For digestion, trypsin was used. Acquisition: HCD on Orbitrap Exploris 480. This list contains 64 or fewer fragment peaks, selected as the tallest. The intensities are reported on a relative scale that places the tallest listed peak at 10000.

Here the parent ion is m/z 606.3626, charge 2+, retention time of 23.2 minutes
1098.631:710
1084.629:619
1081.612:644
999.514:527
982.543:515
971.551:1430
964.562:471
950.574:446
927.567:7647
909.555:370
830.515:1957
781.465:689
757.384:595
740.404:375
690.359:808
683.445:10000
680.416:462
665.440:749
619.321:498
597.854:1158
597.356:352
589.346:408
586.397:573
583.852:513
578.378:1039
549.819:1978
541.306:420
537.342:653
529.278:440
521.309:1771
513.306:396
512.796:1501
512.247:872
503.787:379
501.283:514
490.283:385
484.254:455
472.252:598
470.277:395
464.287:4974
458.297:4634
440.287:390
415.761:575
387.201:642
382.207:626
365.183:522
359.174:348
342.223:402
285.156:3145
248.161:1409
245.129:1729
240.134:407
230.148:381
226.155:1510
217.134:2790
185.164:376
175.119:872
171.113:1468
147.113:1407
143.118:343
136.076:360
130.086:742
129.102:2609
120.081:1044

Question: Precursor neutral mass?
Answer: 1210.711 Da, obtained as 2 × (m/z − 1.00728).

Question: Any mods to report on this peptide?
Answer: None.

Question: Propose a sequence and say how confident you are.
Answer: LGNPFPKPLTK, probability 99%

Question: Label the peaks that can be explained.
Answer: y1 (147.113), y2 (248.161), y4 (458.297), y5 (586.397), y6 (683.445), y6^2 (342.223), y7 (830.515), y7^2 (415.761), y8 (927.567), y8^2 (464.287), y9^2 (521.309), y10 (1098.631), y10^2 (549.819), b2 (171.113), b3 (285.156), b4 (382.207), b5 (529.278), b9 (964.562), y1-H2O (129.102), y1-NH3 (130.086), y2-H2O (230.148), y4-H2O (440.287), y6-H2O (665.440), y8-H2O (909.555), y9-NH3^2 (512.796), y10-NH3 (1081.612), y10-NH3^2 (541.306), b4-NH3 (365.183), b5-NH3 (512.247), a2 (143.118), a5 (501.283), parent-H2O^2 (597.356), parent-NH3^2 (597.854), int PF-CO (217.134), int PK (226.155), int PF (245.129), int NPF (359.174), int PFPK (470.277), int PKPLT (537.342), int PFPKPL (680.416), imm. F (120.081)

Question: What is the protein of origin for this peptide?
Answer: UDP-N-acetylglucosamine pyrophosphorylase related protein (Celly_0081, F0RFH4, Cellulophaga lytica), residues 14 to 24.

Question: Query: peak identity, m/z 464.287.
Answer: Ion: y8^2. m/z: 464.287. Corresponds to the last 8 residues (PFPKPLTK), charge 2+.

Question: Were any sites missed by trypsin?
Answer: Zero.